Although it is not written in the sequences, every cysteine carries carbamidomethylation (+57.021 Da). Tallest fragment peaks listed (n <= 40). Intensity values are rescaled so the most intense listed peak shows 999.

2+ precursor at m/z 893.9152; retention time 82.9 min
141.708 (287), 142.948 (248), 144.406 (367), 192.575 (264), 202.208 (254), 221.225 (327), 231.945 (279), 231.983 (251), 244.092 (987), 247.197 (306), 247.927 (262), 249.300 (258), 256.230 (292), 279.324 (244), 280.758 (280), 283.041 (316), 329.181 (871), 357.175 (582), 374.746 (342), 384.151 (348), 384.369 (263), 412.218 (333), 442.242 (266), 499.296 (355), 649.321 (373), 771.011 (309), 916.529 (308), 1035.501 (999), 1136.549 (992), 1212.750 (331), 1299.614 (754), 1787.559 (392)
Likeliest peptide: GADIMYTGTIDCWRK, probable, 90%
Modified residues: only the fixed ones | Calculated monoisotopic mass: 1785.8178 Da | Error: -1.1 ppm | Backbone bonds with an ion: 6 of 14 | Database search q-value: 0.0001
Fragment annotation:
141.708 287 ?
142.948 248 ?
144.406 367 ?
192.575 264 ?
202.208 254 ?
221.225 327 ?
231.945 279 ?
231.983 251 ?
244.092 987 b3
247.197 306 ?
247.927 262 ?
249.300 258 ?
256.230 292 ?
279.324 244 ?
280.758 280 ?
283.041 316 ?
329.181 871 a4
357.175 582 b4
374.746 342 ?
384.151 348 ?
384.369 263 ?
412.218 333 ?
442.242 266 ?
499.296 355 ?
649.321 373 y4
771.011 309 ?
916.529 308 ?
1035.501 999 y8
1136.549 992 y9
1212.750 331 ?
1299.614 754 y10
1787.559 392 ?

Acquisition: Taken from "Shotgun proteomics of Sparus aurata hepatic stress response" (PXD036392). The sample was taken from Sparus aurata. The sample: material: liver; trial: net handling; time: 45 days. The protease used was trypsin. Note that the instrument was Q Exactive.